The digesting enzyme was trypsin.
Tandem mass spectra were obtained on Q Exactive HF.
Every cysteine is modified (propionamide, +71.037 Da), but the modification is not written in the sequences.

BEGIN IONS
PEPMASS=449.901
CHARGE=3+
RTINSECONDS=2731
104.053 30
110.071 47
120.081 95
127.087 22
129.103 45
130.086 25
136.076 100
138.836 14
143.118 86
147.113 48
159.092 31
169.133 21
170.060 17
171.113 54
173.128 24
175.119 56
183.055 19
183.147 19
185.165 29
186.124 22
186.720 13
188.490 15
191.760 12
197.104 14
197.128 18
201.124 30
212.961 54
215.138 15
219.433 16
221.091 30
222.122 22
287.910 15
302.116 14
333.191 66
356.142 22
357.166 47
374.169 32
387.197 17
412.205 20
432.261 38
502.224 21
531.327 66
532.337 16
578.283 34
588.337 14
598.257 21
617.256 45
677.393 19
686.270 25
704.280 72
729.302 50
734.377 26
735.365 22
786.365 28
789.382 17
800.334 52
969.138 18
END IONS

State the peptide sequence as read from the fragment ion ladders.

The precursor is at m/z 449.901, its charge is 3+, and its neutral mass is 1346.681 Da.

Stepping through the y ions from the C-terminus, beginning from water plus a proton (19.018):
y1 147.113: +128.095 = K
y2 333.191: +186.078 = W
y3 432.261: +99.070 = V
y4 531.327: +99.066 = V
Remainder from the last y ion to MH+: 816.36 = unidentified residues

b series, read from the N-terminus, beginning at a proton (1.007):
b ion 387.197: +386.190 = unidentified residues
b ion 502.224: +115.027 = D
b ion 617.256: +115.032 = D
b ion 704.280: +87.024 = S

The complement of y 531.327 lies 113.09 from b 704.280: L/I

Combined: <gap 386.190>DDSLVVWK. These steps give only the mass of each gap. I and L are not distinguished.

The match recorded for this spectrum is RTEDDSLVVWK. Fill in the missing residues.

386.190: RTE, 386.191 by calculation
Whole peptide: calculated 1346.683 Da, measured 1346.681.

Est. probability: 99%
What each peak is: 147.11 = y1, 333.19 = y2, 432.26 = y3, 531.33 = y4, 387.20 = b3, 502.22 = b4, 617.26 = b5, 704.28 = b6, 129.10 = y1-H2O, 130.09 = y1-NH3, 686.27 = b6-H2O, 800.33 = b7-NH3, 159.09 = imm. W